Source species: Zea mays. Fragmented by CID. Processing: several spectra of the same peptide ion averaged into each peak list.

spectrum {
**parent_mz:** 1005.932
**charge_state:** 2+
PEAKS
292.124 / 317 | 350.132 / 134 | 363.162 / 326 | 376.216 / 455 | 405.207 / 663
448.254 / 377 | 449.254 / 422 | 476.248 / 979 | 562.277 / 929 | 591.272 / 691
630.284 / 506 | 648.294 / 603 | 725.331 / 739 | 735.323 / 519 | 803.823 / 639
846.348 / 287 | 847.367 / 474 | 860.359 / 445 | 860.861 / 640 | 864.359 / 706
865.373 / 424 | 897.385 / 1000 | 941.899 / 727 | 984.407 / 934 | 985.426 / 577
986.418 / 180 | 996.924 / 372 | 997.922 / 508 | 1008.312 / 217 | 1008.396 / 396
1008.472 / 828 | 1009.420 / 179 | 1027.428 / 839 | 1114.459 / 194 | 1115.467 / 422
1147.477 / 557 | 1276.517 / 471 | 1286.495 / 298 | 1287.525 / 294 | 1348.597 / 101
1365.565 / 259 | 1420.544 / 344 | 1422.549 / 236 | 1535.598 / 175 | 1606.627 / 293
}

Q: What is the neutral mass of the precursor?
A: The m/z less the proton mass (1.00728), all multiplied by 2, is 2009.849 Da.

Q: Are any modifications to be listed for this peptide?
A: No.

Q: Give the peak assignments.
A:
y4 376.216
y6 +GE 562.277
y7 +Y 725.331
y9 +GD 897.385
y10 +S 984.407
y11 +Y 1147.477
y12 +E 1276.517
y14 +GS 1420.544
y15 +D 1535.598
y16 +A 1606.627
y16^2 803.823
y17^2 +L 860.359
y18^2 +Y 941.899
b3 +GAY 292.124
b4 +L 405.207
b5 +A 476.248
b6 +D 591.272
b7 +G 648.294
b8 +S 735.323
b9 +E 864.359
b10 +Y 1027.428
b11 +S 1114.459
b13 +GD 1286.495
b7-H2O 630.284
b9-H2O 846.348
b10-H2O 1009.420
a5 448.254
precursor-H2O^2 996.924
int YGE 350.132
y17^2 iso1 860.861
b9 iso1 865.373
y10 iso1 985.426
y10 iso2 986.418

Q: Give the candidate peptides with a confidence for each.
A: GAYLADGSEYSGDYGEAGTK - very high, 99%

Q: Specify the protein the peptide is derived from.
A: Homocysteine S-methyltransferase 2 (HMT-2, Q9FUM9), residues 138 to 157; number of other genes with the same peptide: 1.

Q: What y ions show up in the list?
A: y4, y6, y7, y9, y10, y11, y12, y14, y15, y16, y17 and y18.

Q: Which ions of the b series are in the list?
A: b3, b4, b5, b6, b7, b8, b9, b10, b11 and b13.